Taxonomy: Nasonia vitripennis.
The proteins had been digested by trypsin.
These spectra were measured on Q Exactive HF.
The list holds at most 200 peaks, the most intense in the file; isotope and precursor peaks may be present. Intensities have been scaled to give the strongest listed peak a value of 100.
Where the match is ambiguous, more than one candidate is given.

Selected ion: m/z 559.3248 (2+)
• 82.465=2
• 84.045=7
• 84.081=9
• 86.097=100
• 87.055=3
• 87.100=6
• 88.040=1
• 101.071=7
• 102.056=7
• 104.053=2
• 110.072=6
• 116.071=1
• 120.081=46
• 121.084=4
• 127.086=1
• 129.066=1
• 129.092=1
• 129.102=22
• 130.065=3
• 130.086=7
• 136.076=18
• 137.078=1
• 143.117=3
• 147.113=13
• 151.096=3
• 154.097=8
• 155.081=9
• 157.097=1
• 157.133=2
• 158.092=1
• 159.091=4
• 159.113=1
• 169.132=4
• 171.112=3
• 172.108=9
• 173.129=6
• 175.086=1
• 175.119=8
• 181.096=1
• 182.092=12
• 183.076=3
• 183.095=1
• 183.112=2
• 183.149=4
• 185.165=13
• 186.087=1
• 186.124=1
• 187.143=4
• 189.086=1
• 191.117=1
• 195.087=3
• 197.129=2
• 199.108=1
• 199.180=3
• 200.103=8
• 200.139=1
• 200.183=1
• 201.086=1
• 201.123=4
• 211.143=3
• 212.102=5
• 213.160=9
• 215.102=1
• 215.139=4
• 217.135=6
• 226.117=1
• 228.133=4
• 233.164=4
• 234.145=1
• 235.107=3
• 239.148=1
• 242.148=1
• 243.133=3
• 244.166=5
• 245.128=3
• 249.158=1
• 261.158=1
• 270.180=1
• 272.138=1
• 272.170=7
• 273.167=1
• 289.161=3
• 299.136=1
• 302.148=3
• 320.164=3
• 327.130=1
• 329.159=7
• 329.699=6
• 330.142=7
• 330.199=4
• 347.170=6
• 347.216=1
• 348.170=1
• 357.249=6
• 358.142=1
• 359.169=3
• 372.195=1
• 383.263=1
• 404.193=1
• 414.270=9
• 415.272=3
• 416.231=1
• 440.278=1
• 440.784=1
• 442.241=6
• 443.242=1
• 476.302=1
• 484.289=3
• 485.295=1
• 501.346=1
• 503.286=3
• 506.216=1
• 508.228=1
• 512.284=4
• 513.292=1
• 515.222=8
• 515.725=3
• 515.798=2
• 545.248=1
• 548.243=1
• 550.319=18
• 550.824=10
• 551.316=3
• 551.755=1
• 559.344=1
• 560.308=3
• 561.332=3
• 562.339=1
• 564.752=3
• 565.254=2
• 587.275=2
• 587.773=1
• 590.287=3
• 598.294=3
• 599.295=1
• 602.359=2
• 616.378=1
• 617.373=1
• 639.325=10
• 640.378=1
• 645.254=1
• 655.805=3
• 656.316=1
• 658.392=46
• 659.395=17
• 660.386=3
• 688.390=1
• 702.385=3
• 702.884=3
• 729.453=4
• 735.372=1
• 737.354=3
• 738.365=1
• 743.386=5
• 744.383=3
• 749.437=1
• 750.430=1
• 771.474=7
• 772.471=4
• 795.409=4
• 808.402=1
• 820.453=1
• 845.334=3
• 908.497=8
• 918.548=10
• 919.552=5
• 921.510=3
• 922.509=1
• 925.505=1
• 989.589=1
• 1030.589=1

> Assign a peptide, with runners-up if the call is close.
QAFLPFGPIK (confident, 99%)

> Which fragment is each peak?
| m/z | ion |
|---|---|
| 84.045 | imm Q-NH3 |
| 84.081 | imm K-NH3 |
| 86.097 | imm L/I |
| 87.100 | imm L/I isotope |
| 101.071 | a1 |
| 120.081 | imm F |
| 121.084 | imm F isotope |
| 127.086 | GP-CO internal |
| 129.102 | y1-H2O |
| 130.086 | y1-NH3 |
| 147.113 | y1 |
| 155.081 | GP internal |
| 172.108 | a2 |
| 182.092 | b2-H2O |
| 183.076 | b2-NH3 |
| 183.095 | b2-H2O isotope |
| 183.149 | LP-CO internal |
| 200.103 | b2 |
| 211.143 | LP internal |
| 217.135 | PF-CO internal |
| 233.164 | FL-CO internal |
| 245.128 | PF internal |
| 261.158 | FL internal |
| 302.148 | PFG internal |
| 329.159 | b3-H2O |
| 329.699 | y6++ |
| 330.142 | b3-NH3 |
| 330.199 | y6++ isotope |
| 347.170 | b3 |
| 348.170 | b3 isotope |
| 357.249 | y3 |
| 414.270 | y4 |
| 415.272 | y4 isotope |
| 442.241 | b4-H2O |
| 443.242 | b4-H2O isotope |
| 512.284 | PFGPI internal |
| 513.292 | PFGPI internal isotope |
| 550.319 | parent-H2O++ |
| 550.824 | parent-H2O++ isotope |
| 561.332 | y5 |
| 562.339 | y5 isotope |
| 658.392 | y6 |
| 659.395 | y6 isotope |
| 743.386 | b7-H2O |
| 744.383 | b7-H2O isotope |
| 771.474 | y7 |
| 772.471 | y7 isotope |
| 918.548 | y8 |
| 919.552 | y8 isotope |
| 989.589 | y9 |

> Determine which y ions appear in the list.
y1, y3, y4, y5, y6, y7, y8 and y9.

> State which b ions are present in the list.
b2 and b3.

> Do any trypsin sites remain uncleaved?
Count: 0.